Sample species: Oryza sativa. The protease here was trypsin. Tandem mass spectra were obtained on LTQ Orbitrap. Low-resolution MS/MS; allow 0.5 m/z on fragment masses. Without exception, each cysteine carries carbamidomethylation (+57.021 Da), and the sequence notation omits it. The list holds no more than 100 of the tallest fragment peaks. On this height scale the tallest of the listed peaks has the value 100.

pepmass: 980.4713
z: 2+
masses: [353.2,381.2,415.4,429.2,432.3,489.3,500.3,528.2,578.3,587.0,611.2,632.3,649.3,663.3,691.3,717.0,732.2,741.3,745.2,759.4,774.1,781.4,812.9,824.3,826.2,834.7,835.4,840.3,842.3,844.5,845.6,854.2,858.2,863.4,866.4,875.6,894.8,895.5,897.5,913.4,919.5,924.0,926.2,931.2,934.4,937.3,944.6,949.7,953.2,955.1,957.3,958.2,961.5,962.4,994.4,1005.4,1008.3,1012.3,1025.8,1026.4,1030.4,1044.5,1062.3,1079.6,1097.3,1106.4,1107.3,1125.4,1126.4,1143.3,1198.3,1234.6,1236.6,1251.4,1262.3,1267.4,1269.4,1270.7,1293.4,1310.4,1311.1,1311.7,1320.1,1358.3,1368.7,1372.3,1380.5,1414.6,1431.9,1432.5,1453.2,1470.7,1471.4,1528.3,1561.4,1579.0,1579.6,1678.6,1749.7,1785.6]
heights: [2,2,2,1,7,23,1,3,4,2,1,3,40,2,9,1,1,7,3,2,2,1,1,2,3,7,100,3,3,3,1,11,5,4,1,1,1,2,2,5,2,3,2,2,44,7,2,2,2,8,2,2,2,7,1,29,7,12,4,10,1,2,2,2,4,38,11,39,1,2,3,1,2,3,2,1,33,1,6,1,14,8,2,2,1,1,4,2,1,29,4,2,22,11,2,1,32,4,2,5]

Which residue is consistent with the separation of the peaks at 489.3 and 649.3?
They sit 160.0 apart, and that matches cysteine (C) with carbamidomethylation (residue mass 160.0).

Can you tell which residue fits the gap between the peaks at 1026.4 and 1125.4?
Gap 99.0: valine (V), residue mass 99.1.

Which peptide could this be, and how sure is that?
LPAVFYYTAVWCGPCR (very high)

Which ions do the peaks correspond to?
353.2: a4, 381.2: b4, 432.3: y3, 489.3: y4, 528.2: b5, 649.3: y5, 663.3: a6, 691.3: b6, 826.2: a7, 835.4: y6, 854.2: b7, 924.0: y15^2, 934.4: y7, 937.3: b8-H2O, 1005.4: y8, 1026.4: b9, 1106.4: y9, 1107.3: y9+i, 1125.4: b10, 1126.4: b10+i, 1251.4: y10-H2O, 1269.4: y10, 1311.7: b11, 1432.5: y11, 1471.4: b12, 1579.6: y12, 1678.6: y13, 1785.6: b15

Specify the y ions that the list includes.
y3, y4, y5, y6, y7, y8, y9, y10, y11, y12, y13 and y15.

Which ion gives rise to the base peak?
Peak at m/z 835.4, assigned y6: the last 6 residues (WCGPCR), charge 1+.

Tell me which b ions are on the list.
b4, b5, b6, b7, b9, b10, b11, b12 and b15.

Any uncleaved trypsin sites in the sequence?
No.